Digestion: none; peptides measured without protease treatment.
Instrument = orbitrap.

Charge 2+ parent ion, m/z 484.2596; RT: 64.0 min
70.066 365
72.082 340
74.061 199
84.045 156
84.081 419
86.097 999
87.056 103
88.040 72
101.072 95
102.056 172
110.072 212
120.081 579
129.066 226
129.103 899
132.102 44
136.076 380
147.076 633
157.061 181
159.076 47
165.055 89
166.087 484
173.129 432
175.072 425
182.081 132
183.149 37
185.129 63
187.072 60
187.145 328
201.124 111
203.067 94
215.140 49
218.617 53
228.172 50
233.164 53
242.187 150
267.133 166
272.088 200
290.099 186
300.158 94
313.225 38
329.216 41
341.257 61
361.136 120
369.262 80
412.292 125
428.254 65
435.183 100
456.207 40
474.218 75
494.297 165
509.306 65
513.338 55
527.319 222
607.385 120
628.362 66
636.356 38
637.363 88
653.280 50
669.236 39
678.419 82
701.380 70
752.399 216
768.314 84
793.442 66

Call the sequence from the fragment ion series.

Precursor record: m/z 484.2596 | charge 2+ | neutral mass 966.505 Da.

In the y series, reading runs from the C-terminus and begins at water plus a proton (19.018):
y1 166.087: +147.069 = F
y2 267.133: +101.046 = T
y4 494.297: +227.164 = a gap that fits K + V (order open)
y5 607.385: +113.088 = L/I
y6 678.419: +71.034 = A
y7 793.442: +115.023 = D
From the last y ion to the whole peptide (MH+): 174.07 = possibly S + S

b fragments, read from the N-terminus, starting with one proton (1.007):
b2 175.072: +174.065 = a gap that fits A + C, or S + S (order open)
b3 290.099: +115.027 = D
b4 361.136: +71.037 = A
b5 474.218: +113.082 = L/I
b7 701.380: +227.162 = a gap that fits K + V (order open)
Delta mass, final b ion to full peptide (MH+ minus water): 248.12 = a gap that fits F + T (order open)

Result: [174.065]DAL[227.162]TF, incomplete where a mass is shown. Leu and Ile weigh the same, so both are written L.

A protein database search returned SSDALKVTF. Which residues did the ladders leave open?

The gap of 174.065 is SS, calculated 174.064.
The gap of 227.162 is KV, calculated 227.163.
Its calculated mass is 966.502 Da, and the precursor gives 966.505.

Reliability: 0.99
Peak labels: 72.08 -> Imm-V, 74.06 -> Imm-T, 84.08 -> Imm-K-17, 86.10 -> Imm-L/I, 88.04 -> Imm-D, 120.08 -> Imm-F, 147.08 -> a2, 157.06 -> b2-18, 159.08 -> int DA-28, 166.09 -> y1, 173.13 -> int VT-28, 175.07 -> b2, 185.13 -> int AL, 187.07 -> int DA, 201.12 -> int VT, 203.07 -> int SD, 228.17 -> int KV, 242.19 -> int LK, 267.13 -> y2, 272.09 -> b3-18, 290.10 -> b3, 300.16 -> int DAL, 313.23 -> int ALK, 329.22 -> int KVT, 341.26 -> int LKV, 361.14 -> b4, 412.29 -> int ALKV, 456.21 -> b5-18, 474.22 -> b5, 494.30 -> y4, 607.39 -> y5, 678.42 -> y6, 701.38 -> b7, 793.44 -> y7